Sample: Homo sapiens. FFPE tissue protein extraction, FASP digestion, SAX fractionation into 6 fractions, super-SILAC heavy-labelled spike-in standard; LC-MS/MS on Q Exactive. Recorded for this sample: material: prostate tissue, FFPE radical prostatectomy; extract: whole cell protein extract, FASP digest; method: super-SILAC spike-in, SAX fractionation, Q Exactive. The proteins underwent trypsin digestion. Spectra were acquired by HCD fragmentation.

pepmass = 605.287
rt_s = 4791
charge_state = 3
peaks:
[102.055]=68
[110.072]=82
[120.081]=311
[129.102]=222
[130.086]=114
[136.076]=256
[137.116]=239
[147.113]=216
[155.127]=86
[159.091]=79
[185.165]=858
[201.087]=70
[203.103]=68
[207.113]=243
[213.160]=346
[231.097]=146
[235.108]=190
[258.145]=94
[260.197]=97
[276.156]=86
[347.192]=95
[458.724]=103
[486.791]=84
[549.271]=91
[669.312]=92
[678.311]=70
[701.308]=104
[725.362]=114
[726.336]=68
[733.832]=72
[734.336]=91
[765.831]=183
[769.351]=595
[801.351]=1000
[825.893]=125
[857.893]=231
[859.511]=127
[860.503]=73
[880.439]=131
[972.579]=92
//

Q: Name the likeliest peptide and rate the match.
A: VLAEM[Oxidation]REQYEAMAEK
Chance of being right: 99%

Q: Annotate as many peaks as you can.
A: 102.06 [immonium E], 129.10 [y1-H2O], 130.09 [y1-NH3], 136.08 [immonium Y], 147.11 [y1], 185.17 [a2], 201.09 [int. AE], 213.16 [b2], 258.15 [y2-H2O], 276.16 [y2], 347.19 [y3], 549.27 [y5], 669.31 [y11-CH4SO++], 678.31 [y6], 701.31 [y11++], 733.83 [y12-CH4SO++], 734.34 [b12++], 765.83 [y12++], 769.35 [y13-CH4SO++], 801.35 [y13++], 825.89 [y14-CH4SO++], 857.89 [y14++]

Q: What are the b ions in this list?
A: b2 and b12.

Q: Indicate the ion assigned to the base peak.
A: You are looking at y13++ at m/z 801.351, which corresponds to the last 13 residues (AEMREQYEAMAEK), charge 2+.